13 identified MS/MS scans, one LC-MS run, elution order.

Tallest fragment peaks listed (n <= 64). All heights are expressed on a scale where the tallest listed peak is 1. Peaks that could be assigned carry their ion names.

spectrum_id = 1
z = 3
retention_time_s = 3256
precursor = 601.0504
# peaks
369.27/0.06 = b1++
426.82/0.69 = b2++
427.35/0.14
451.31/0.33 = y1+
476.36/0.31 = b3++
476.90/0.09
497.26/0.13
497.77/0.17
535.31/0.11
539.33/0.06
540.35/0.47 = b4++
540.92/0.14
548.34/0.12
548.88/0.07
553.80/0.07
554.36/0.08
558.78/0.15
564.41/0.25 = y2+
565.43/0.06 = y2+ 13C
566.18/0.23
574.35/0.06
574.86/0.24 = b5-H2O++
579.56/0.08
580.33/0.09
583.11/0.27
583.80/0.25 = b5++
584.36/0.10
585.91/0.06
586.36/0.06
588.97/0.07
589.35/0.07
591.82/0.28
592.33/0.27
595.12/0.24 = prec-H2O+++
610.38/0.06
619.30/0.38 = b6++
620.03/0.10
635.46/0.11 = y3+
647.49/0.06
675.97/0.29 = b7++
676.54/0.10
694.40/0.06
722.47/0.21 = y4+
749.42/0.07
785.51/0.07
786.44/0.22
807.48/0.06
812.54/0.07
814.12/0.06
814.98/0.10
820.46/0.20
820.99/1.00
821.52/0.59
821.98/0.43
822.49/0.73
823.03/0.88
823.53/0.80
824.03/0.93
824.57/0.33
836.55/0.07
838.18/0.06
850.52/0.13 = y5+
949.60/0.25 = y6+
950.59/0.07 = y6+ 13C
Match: [TMTpro]-K[TMTpro]DVQSAIK[TMTpro], 99%
Backbone bonds with an ion: 7 of 7
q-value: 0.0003
Neutral mass: 1800.129 Da

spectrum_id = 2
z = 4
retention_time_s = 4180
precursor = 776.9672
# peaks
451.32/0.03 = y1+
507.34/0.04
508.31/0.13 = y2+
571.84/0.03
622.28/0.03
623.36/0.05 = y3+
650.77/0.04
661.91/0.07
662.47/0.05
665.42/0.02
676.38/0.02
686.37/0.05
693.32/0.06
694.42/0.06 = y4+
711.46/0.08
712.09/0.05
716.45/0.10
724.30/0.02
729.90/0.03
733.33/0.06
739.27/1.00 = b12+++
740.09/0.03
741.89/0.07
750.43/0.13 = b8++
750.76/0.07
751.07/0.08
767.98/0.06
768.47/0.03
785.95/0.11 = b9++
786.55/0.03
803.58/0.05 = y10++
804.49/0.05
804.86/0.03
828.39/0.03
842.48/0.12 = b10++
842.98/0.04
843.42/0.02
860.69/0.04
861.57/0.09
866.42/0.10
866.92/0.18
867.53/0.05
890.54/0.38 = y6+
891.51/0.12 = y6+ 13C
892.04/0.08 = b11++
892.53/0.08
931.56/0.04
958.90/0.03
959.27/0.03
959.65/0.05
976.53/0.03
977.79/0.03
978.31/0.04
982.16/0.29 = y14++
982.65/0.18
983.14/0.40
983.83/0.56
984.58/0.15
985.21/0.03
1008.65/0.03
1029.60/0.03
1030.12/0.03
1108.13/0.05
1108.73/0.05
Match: [TMTpro]-K[TMTpro]FEETGAQALVK[TMTpro]PVADGK[TMTpro], 99%
Backbone bonds with an ion: 10 of 17
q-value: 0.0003
Neutral mass: 3103.840 Da

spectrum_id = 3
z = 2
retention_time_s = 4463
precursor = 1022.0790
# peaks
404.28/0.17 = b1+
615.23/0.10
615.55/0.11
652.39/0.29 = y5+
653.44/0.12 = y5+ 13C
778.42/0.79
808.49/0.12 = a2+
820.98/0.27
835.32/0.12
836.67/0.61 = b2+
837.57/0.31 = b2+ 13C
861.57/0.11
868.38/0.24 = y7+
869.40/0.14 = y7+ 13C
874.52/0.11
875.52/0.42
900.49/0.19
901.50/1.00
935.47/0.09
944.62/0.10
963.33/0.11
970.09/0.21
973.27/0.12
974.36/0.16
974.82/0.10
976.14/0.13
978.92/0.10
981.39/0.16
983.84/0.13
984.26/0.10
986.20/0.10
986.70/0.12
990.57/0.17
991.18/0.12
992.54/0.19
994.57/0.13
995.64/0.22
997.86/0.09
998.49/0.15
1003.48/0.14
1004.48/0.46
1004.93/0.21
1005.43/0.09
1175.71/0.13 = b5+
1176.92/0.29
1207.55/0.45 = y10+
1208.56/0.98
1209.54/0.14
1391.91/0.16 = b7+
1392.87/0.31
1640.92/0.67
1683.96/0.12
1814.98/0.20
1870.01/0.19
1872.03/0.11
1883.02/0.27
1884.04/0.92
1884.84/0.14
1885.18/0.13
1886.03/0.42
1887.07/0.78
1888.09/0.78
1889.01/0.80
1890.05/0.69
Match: [TMTpro]-VK[TMTpro]PLESESGFWR, 90%
Backbone bonds with an ion: 4 of 11
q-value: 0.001
Neutral mass: 2042.143 Da

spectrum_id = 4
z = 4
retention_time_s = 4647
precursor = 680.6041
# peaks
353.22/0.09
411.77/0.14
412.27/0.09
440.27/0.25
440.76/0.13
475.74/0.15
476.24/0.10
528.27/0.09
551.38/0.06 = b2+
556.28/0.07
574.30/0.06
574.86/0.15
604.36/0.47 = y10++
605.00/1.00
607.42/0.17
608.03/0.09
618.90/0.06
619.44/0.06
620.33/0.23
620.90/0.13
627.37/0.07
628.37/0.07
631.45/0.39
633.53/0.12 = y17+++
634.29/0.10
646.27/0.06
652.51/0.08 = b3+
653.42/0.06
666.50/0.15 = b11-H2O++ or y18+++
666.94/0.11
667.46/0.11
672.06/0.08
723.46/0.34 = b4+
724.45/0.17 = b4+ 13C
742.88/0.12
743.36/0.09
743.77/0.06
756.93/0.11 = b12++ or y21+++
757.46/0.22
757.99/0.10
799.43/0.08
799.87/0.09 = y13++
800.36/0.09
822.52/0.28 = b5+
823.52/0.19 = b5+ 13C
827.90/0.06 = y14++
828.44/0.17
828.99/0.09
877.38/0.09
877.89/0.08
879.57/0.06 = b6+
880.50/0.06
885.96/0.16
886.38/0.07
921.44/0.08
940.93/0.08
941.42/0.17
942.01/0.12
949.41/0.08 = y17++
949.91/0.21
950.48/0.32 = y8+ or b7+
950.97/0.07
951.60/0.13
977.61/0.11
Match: [TMTpro]-FVTAVGADGNLYPC[Carbamidomethyl]PQVHLNSR, 99%
Backbone bonds with an ion: 8 of 21
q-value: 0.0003
Neutral mass: 2718.387 Da

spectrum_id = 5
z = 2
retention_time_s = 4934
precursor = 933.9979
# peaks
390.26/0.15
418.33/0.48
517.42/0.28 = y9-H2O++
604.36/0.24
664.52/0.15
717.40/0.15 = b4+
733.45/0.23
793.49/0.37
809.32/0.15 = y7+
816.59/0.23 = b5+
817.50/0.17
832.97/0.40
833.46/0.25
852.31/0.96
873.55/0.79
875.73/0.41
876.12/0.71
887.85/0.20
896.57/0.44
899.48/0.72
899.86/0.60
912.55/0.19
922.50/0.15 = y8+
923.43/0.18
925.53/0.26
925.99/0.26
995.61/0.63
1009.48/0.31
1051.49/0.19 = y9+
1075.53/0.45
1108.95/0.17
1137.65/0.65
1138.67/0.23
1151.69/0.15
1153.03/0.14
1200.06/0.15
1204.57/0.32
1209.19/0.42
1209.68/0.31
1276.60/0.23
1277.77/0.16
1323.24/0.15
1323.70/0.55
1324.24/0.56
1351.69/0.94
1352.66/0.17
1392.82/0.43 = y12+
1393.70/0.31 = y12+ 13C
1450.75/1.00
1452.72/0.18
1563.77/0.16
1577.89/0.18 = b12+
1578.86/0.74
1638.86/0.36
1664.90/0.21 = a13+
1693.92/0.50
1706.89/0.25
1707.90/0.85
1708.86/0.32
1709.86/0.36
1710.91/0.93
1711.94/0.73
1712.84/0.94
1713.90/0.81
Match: [TMTpro]-GLNQVELSFVADDR, 90%
Backbone bonds with an ion: 6 of 13
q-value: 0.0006
Neutral mass: 1865.981 Da

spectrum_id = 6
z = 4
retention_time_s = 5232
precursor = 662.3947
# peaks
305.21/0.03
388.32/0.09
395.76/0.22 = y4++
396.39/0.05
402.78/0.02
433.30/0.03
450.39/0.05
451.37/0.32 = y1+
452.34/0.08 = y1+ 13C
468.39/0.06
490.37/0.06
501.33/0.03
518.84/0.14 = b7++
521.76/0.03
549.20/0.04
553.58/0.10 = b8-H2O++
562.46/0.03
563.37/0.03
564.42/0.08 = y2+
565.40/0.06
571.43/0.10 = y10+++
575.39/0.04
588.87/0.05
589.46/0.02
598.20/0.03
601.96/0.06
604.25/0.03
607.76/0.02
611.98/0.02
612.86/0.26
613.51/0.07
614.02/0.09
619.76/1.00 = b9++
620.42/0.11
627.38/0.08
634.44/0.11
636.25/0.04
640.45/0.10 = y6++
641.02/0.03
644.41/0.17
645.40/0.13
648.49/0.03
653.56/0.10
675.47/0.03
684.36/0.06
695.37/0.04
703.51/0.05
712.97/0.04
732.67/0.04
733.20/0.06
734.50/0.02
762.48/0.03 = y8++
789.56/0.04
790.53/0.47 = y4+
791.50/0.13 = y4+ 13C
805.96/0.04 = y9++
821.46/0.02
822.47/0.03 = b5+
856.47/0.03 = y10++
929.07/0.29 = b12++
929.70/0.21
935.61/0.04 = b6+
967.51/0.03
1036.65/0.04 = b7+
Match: [TMTpro]-AVVTFLTSDEGK[TMTpro]PELK[TMTpro], 99%
Backbone bonds with an ion: 9 of 15
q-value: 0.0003
Neutral mass: 2645.550 Da

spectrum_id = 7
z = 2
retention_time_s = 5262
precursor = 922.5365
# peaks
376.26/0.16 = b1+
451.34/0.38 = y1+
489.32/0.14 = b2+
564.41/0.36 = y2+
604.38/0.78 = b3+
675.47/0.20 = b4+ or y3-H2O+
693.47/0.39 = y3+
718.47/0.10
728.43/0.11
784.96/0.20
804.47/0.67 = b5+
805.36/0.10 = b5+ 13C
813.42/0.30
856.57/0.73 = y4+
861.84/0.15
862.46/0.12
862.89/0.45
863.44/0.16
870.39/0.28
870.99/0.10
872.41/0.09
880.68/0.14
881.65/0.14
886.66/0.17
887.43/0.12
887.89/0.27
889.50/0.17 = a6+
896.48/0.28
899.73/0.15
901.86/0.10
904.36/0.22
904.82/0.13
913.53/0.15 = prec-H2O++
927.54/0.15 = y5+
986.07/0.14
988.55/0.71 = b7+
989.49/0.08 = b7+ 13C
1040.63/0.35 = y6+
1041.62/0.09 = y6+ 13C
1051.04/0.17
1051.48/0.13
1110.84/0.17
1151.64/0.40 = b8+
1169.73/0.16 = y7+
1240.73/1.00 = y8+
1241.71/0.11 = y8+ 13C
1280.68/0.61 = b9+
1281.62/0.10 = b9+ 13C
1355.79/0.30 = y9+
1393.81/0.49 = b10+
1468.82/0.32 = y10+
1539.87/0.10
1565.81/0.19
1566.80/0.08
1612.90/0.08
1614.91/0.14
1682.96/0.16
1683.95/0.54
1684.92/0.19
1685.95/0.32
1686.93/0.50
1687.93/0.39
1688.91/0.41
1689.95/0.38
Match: [TMTpro]-ALDAELAYELK[TMTpro], 99%
Backbone bonds with an ion: 10 of 10
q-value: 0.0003
Neutral mass: 1843.058 Da

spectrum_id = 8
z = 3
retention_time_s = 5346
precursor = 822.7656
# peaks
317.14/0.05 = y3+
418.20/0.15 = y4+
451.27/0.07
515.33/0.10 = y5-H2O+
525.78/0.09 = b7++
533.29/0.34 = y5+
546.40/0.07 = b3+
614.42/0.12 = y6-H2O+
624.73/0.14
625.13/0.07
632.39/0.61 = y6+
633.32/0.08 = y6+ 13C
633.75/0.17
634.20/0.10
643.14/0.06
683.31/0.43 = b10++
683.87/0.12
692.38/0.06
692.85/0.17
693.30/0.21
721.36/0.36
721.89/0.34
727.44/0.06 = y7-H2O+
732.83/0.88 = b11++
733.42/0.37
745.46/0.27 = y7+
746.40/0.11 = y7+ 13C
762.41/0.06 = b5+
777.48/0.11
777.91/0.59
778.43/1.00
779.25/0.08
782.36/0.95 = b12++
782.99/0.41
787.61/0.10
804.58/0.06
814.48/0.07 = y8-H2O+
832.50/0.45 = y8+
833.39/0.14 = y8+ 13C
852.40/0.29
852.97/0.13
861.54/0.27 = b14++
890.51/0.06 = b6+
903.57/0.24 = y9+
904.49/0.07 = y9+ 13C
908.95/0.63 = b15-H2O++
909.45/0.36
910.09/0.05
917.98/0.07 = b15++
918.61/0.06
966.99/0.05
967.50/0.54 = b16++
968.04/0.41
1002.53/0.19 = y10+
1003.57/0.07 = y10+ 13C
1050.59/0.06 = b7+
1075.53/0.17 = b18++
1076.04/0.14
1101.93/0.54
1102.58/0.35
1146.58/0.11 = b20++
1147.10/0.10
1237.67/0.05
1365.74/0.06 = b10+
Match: [TMTpro]-AAVDTQC[Carbamidomethyl]SEVVVASLVDTAAR, 99%
Backbone bonds with an ion: 14 of 20
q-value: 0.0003
Neutral mass: 2465.275 Da

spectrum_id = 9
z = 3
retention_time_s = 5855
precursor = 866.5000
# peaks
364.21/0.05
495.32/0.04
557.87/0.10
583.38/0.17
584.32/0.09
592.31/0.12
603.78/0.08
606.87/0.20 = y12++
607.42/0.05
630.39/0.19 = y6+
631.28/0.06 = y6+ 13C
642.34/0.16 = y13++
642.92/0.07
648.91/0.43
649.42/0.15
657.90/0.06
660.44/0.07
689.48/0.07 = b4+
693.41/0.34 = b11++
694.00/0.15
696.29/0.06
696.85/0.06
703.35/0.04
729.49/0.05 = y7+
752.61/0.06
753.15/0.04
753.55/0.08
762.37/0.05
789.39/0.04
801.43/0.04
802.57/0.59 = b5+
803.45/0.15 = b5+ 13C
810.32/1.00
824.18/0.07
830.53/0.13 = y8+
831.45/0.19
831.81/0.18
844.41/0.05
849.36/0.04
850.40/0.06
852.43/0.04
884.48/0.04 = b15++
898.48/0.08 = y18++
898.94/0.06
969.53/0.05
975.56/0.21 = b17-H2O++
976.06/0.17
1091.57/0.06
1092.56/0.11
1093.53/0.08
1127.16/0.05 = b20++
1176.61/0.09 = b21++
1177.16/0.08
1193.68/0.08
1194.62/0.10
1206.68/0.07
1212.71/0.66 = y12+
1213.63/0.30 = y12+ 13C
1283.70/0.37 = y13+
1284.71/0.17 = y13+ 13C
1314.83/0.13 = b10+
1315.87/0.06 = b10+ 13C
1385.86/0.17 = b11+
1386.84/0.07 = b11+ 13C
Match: [TMTpro]-TLGLLPQSSIAPDGITVGDLVAR, 90%
Backbone bonds with an ion: 9 of 22
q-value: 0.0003
Neutral mass: 2596.478 Da

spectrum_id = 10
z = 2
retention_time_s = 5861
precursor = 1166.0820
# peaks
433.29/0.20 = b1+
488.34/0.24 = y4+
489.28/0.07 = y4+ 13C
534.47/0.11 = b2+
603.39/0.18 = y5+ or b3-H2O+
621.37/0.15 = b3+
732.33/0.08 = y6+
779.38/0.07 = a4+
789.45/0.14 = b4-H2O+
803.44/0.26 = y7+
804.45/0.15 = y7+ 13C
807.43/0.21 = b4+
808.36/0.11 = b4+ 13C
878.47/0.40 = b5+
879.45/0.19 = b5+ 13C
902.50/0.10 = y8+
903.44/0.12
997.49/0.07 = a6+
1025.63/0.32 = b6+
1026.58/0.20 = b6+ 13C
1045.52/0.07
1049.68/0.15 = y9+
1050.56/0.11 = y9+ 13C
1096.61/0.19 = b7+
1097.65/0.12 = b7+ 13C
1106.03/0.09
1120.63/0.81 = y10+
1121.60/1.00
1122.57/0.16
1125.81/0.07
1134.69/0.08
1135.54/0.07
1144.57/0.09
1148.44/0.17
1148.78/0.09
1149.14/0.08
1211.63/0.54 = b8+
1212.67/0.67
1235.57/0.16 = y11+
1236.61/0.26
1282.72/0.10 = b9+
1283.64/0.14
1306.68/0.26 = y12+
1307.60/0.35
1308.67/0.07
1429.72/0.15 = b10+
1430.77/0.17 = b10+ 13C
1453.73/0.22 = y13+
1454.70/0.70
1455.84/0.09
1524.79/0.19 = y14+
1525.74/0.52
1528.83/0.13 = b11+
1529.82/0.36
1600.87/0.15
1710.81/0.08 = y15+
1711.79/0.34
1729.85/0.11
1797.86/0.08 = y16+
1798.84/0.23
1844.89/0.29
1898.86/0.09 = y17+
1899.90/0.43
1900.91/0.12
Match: [TMTpro]-QTSWAFADAFVAEDEALR, 99%
Backbone bonds with an ion: 13 of 17
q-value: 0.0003
Neutral mass: 2330.149 Da

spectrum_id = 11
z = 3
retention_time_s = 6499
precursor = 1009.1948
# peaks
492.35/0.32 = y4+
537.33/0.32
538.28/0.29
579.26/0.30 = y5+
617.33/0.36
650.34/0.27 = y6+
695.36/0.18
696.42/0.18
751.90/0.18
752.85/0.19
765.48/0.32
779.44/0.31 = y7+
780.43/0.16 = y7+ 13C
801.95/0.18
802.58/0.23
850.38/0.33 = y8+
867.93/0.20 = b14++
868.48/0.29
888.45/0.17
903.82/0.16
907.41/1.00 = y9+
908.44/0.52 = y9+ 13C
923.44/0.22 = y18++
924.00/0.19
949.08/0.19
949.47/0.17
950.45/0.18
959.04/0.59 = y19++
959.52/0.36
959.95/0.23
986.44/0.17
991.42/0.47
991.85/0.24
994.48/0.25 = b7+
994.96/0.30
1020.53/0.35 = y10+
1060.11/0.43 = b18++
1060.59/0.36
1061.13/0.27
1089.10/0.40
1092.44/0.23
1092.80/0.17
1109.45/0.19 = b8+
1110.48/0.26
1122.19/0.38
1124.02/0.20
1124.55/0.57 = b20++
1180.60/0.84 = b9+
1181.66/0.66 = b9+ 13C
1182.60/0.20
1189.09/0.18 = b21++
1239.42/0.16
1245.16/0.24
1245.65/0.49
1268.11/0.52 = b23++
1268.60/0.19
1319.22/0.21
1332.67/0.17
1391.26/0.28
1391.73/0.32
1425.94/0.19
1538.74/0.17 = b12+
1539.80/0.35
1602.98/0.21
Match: [TMTpro]-STPM[Oxidation]GSLDAPFNPVSLAIGAEASFVAR, 90%
Backbone bonds with an ion: 12 of 26
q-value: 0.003
Neutral mass: 3024.563 Da

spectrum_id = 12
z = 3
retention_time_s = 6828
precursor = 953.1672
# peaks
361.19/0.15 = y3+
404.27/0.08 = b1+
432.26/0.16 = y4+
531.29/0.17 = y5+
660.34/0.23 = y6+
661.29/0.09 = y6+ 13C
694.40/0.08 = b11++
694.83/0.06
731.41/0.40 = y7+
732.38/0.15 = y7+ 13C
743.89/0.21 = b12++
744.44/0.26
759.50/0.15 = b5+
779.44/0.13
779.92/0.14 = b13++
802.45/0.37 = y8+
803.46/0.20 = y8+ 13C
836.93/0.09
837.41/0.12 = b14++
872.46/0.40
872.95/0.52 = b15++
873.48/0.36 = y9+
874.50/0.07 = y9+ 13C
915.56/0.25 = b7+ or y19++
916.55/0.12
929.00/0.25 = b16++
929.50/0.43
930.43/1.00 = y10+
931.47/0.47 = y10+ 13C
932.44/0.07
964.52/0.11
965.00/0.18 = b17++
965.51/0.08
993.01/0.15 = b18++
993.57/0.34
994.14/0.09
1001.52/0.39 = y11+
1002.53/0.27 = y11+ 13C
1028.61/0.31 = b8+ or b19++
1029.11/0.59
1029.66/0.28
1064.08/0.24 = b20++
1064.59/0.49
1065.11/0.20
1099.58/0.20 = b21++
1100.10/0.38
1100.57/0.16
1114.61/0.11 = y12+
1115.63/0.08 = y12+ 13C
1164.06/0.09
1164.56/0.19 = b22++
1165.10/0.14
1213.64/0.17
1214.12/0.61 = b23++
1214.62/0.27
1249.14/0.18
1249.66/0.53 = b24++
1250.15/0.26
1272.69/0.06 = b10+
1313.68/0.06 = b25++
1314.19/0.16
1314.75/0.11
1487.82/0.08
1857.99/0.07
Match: [TMTpro]-VNAGLGVLDEDVADAIAGAAAEVAEGR, 99%
Backbone bonds with an ion: 18 of 26
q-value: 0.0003
Neutral mass: 2856.480 Da

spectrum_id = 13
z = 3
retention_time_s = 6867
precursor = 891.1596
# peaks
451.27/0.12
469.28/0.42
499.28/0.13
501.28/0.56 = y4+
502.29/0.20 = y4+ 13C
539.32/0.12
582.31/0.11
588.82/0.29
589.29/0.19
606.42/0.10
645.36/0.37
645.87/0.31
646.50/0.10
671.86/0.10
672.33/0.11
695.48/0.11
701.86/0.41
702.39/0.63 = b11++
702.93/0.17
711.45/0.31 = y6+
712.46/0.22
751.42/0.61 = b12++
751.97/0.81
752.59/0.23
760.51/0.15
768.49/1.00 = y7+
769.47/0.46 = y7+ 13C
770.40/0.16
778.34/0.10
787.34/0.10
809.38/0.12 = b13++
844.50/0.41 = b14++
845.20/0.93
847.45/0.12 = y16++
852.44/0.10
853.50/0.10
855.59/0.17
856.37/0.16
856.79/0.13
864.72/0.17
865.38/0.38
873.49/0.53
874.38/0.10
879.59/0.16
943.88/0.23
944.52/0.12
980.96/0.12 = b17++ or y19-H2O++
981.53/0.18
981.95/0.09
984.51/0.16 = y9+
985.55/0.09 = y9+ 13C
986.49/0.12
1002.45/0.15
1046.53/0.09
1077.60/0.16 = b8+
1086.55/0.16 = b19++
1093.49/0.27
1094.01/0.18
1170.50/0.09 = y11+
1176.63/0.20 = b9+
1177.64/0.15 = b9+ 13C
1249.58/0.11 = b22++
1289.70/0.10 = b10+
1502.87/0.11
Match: [TMTpro]-GLSMVDAVVLLVDASEGPLPQTR, 90%
Backbone bonds with an ion: 12 of 22
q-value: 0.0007
Neutral mass: 2670.457 Da

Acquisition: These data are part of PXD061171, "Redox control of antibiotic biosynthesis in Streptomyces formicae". The material is from Streptomyces formicae. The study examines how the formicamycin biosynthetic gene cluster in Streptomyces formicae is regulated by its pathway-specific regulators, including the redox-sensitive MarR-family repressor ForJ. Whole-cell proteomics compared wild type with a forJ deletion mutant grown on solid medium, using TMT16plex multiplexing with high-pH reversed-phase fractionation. Peptides were generated by digestion with trypsin. Acquired on Orbitrap Eclipse with CID. The fragment scans are low resolution (about ±0.5 m/z).